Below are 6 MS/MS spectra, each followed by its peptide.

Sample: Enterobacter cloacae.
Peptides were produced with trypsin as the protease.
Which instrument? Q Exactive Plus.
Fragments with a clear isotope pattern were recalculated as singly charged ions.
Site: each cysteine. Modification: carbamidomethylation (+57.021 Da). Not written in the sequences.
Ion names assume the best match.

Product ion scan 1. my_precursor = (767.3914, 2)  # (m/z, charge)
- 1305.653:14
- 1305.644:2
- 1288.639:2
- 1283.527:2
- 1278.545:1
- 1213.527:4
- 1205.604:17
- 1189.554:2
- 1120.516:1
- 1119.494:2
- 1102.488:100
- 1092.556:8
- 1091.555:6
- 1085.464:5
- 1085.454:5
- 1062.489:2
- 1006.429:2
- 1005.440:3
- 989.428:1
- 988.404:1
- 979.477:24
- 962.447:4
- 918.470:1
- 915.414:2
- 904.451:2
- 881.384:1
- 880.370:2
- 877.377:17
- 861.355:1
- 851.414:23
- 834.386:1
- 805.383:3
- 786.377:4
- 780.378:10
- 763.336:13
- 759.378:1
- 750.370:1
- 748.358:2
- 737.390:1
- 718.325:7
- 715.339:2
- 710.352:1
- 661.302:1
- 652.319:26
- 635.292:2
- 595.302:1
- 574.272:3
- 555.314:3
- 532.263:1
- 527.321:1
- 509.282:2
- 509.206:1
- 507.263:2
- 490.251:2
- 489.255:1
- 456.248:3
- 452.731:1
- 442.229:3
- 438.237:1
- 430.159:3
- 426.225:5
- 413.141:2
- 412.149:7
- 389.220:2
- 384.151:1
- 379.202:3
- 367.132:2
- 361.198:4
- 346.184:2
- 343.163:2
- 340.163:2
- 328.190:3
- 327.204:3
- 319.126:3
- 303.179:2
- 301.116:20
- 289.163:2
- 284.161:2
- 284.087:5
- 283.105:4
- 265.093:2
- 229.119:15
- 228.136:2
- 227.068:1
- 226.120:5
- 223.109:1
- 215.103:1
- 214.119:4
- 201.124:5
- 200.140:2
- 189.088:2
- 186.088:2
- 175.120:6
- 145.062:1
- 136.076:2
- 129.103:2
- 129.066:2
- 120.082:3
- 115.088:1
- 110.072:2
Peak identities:
y1 +R: 175.120
y2 +N: 289.163
y3 +H: 426.225
y5 +PE: 652.319
y6 +Q: 780.378
y7 +A: 851.414
y8 +Q: 979.477
y9 +L: 1092.556
y11 +VN: 1305.653
b2 +VE: 229.119
b3 +V: 328.190
b4 +N: 442.229
b5 +L: 555.314
y5-17: 635.292
y7-17: 834.386
y8-17: 962.447
y11-17: 1288.639
b7-17: 737.390
b10-17: 1091.555
a2: 201.124
a5: 527.321
int VNL: 327.204
int EVN: 343.163
int EVNL: 456.248
imm(H): 110.072
Match: VEVNLQAQPEHNR [99%]
Mods: none; Molecular formula: C64H104N22O22; Precursor mass error: -0.9 ppm; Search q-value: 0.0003; Neutral mass: 1532.768 Da; Order not shown by the fragments: V1-E2, P9-E10

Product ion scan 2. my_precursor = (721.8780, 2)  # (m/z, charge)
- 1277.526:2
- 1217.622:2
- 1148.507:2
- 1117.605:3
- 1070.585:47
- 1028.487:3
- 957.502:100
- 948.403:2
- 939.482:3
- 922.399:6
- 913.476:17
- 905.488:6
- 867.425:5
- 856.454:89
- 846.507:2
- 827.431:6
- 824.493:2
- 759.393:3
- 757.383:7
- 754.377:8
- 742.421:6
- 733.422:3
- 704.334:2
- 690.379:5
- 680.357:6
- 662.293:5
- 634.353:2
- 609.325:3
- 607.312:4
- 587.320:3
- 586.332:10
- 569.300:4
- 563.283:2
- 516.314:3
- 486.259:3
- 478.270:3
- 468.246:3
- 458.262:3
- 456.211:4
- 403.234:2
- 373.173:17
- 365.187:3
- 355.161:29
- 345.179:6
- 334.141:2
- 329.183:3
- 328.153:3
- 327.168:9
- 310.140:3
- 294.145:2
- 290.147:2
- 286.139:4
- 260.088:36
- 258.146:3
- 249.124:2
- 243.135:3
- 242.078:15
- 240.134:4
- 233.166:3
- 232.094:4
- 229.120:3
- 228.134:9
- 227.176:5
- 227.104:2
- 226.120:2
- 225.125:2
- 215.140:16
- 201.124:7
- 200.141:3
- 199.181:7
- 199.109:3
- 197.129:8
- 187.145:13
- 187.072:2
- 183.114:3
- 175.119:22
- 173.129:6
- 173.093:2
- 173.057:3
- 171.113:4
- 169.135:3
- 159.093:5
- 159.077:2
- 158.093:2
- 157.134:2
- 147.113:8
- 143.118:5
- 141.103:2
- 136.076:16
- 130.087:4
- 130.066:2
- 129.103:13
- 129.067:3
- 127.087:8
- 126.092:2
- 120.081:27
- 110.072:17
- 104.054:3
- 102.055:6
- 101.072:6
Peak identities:
y1 +R: 175.119
y2 +D: 290.147
y3 +I: 403.234
y4 +L: 516.314
y6 +NE: 759.393
y7 +P: 856.454
y8 +T: 957.502
y9 +I: 1070.585
b2 +DG: 173.057
b3 +S: 260.088
b4 +L: 373.173
b5 +I: 486.259
y1-17: 158.093
y8-18: 939.482
b3-18: 242.078
b4-18: 355.161
b5-18: 468.246
b6-18: 569.300
a3: 232.094
a4: 345.179
a5: 458.262
int TP-28: 171.113
int SL-28: 173.129
int SL-18: 183.114
int IT-28: 187.145
int IT-18: 197.129
int TP: 199.109
int LI-28: 199.181
int SL: 201.124
int IT: 215.140
int EL-18: 225.125
int LI: 227.176
int ID: 229.120
int GSL-18: 240.134
int EL: 243.135
int GSL: 258.146
imm(E): 102.055
Match: DGSLITPNELIDR [99%]
Mods: none; Molecular formula: C61H103N17O23; Precursor mass error: +0.1 ppm; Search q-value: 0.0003; Neutral mass: 1441.741 Da; Order not shown by the fragments: D1-G2, N8-E9

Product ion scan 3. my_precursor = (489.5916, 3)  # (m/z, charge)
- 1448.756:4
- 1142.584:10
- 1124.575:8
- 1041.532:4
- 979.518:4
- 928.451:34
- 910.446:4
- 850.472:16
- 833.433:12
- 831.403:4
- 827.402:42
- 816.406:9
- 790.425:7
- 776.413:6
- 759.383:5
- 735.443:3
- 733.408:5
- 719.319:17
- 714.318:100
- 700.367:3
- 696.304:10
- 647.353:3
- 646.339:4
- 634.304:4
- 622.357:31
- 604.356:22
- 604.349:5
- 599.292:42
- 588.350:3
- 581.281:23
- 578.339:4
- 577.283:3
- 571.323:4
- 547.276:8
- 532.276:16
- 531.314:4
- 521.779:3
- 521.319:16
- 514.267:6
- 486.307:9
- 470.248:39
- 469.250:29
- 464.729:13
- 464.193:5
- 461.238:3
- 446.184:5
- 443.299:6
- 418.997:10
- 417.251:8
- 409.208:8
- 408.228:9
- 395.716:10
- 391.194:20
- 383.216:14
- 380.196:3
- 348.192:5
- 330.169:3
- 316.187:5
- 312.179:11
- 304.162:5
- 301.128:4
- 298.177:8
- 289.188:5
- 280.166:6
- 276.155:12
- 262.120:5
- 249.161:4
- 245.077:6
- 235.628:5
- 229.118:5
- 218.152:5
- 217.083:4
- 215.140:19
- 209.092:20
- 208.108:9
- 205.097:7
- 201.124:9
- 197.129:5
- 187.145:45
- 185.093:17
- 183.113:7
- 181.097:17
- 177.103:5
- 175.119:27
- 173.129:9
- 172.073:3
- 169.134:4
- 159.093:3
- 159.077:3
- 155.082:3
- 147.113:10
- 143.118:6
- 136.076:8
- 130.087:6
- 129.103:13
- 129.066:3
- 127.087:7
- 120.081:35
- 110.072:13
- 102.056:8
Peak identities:
y1 +R: 175.119
y2 +H: 312.179
y3 +A: 383.216
y4 +S: 470.248
y4^2+: 235.628
y5 +E: 599.292
y6 +D: 714.318
y7 +L: 827.402
y8 +T: 928.451
y8^2+: 464.729
y9 +L: 1041.532
y10 +T: 1142.584
y5-18: 581.281
y6-18: 696.304
y8-18: 910.446
y10-18: 1124.575
b2-18: 208.108
b2-17: 209.092
b4-18: 408.228
b4-17: 409.208
b6-18: 622.357
b7-18: 735.443
b8-18: 850.472
b9-18: 979.518
int SA: 159.077
int PV-28: 169.134
int VT-28: 173.129
int VT-18: 183.113
int TL-28: 187.145
int PV: 197.129
int VT: 201.124
int TL: 215.140
int ES: 217.083
int LD: 229.118
int DE: 245.077
int PVT-18: 280.166
int PVT: 298.177
int TLT: 316.187
int TLD: 330.169
imm(E): 102.056
imm(H): 110.072
Match: QPVTLTLDESAHR [99%]
Mods: none; Molecular formula: C62H103N19O22; Precursor mass error: +0.3 ppm; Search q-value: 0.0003; Neutral mass: 1465.753 Da; Order not shown by the fragments: Q1-V3

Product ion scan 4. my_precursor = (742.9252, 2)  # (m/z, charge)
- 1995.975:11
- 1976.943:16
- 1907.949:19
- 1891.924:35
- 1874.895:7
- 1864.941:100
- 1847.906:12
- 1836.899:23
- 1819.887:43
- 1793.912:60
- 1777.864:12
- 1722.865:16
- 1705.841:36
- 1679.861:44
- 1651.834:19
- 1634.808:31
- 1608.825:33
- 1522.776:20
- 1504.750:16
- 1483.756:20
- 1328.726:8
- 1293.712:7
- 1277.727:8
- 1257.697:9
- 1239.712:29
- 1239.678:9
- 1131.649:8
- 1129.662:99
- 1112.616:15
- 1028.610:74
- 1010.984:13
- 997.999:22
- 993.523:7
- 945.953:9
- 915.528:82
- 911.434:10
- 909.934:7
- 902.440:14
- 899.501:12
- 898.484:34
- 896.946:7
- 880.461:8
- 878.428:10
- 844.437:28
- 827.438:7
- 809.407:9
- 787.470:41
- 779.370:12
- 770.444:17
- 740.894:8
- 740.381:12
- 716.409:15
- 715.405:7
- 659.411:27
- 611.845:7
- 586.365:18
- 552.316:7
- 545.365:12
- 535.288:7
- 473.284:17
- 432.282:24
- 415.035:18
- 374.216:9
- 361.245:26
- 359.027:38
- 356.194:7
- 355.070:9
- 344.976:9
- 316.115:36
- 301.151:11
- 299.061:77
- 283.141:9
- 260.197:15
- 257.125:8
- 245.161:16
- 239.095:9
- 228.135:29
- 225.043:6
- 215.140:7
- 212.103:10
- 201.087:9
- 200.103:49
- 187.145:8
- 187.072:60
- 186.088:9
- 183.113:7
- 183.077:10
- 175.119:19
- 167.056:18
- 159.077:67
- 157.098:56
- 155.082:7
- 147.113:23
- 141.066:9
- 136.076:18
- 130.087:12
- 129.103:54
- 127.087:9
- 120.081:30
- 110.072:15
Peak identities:
y1 +K: 147.113
y2 +L: 260.197
y3 +T: 361.245
y4 +A: 432.282
y5 +L: 545.365
y6 +N: 659.411
y7 +Q: 787.470
y8 +Q: 915.528
y9 +L: 1028.610
y10 +T: 1129.662
b2 +GV: 157.098
b3 +A: 228.135
b4 +Q: 356.194
y1-17: 130.087
y7-17: 770.444
y11-18: 1239.712
b6-18: 552.316
a2: 129.103
int AQT-18: 283.141
int AQT: 301.151
Match: GVAQTLQQNLATLK [99%]
Mods: none; Molecular formula: C64H113N19O21; Precursor mass error: +0.0 ppm; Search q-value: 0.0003; Neutral mass: 1483.836 Da; Order not shown by the fragments: G1-V2

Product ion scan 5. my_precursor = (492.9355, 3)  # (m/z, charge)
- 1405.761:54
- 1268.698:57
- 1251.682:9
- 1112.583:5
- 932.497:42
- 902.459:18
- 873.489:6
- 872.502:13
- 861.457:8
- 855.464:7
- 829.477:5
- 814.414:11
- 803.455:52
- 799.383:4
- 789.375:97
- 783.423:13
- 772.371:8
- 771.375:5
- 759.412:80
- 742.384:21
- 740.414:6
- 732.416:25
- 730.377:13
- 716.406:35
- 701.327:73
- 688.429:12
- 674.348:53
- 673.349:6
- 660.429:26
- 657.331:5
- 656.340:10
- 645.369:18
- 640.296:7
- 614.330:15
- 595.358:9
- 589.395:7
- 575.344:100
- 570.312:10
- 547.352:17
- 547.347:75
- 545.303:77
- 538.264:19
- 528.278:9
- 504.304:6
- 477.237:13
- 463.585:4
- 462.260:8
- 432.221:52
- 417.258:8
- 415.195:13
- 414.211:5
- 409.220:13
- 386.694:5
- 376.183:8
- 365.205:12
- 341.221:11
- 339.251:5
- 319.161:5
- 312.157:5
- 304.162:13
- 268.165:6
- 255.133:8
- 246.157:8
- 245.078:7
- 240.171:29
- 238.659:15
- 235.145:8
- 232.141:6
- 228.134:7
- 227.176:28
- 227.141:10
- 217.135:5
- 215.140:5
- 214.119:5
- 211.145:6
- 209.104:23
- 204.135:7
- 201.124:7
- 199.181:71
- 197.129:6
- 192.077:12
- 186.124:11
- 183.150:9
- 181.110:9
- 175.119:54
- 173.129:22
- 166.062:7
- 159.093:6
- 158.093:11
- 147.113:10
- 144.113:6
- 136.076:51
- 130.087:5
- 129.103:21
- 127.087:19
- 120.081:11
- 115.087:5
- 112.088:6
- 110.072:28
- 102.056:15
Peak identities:
y1 +R: 175.119
y2 +E: 304.162
y3 +Q: 432.221
y4 +L: 545.303
y5 +E: 674.348
y6 +D: 789.375
y7 +I: 902.459
y10 +RPI: 1268.698
y11 +H: 1405.761
b2 +AH: 209.104
b3 +R: 365.205
b4 +P: 462.260
b5 +I: 575.344
b6 +I: 688.429
b7 +D: 803.455
b8 +E: 932.497
y1-17: 158.093
y3-18: 414.211
y3-17: 415.195
y4-17: 528.278
y5-18: 656.340
y10-17: 1251.682
a2: 181.110
a5: 547.347
a6: 660.429
int PI-28: 183.150
int II-28: 199.181
int PI: 211.145
int II: 227.176
int DE: 245.078
int HRPI: 504.304
imm(E): 102.056
imm(H): 110.072
imm(R-17): 112.088
Match: AHRPIIDELQER [99%]
Mods: none; Molecular formula: C63H105N21O20; Precursor mass error: +0.1 ppm; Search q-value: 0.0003; Neutral mass: 1475.785 Da; Order not shown by the fragments: none

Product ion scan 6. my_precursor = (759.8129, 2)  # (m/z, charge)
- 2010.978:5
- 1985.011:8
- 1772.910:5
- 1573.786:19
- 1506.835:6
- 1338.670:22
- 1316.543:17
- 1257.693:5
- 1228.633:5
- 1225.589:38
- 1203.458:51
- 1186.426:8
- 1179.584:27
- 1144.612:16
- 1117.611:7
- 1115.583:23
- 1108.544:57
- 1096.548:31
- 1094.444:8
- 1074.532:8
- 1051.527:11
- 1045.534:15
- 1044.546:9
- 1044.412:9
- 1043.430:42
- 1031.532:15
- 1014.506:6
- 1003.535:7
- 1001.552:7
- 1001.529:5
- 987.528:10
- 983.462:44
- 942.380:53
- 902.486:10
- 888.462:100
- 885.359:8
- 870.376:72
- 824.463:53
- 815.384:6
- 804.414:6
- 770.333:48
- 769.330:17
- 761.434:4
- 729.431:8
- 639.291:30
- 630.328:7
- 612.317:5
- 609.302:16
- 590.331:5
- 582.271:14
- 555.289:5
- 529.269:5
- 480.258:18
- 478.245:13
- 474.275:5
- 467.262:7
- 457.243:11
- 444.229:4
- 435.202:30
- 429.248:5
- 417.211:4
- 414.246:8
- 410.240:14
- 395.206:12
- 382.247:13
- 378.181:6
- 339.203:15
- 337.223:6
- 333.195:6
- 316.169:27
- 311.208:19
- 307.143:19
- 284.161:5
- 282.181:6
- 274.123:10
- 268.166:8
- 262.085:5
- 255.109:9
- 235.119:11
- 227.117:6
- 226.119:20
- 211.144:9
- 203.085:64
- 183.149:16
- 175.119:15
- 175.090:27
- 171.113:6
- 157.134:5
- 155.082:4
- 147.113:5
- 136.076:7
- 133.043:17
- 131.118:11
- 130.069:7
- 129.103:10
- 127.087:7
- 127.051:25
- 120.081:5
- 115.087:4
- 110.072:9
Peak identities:
y1 +K: 147.113
y2 +C: 307.143
y3 +A: 378.181
y4 +G: 435.202
y5 +F: 582.271
y6 +G: 639.291
y7 +M: 770.333
y8 +D: 885.359
y9 +G: 942.380
y10 +T: 1043.430
y11 +C: 1203.458
y12 +L: 1316.543
b2 +MA: 203.085
b3 +L: 316.169
y1-18: 129.103
y11-17: 1186.426
a2: 175.090
imm(F): 120.081
imm(C(cam)): 133.043
Match: MALCTGDMGFGACK [99%]
Mods: only the fixed ones; Molecular formula: C61H99N17O20S4; Precursor mass error: -1.5 ppm; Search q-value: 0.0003; Neutral mass: 1517.611 Da; Order not shown by the fragments: M1-A2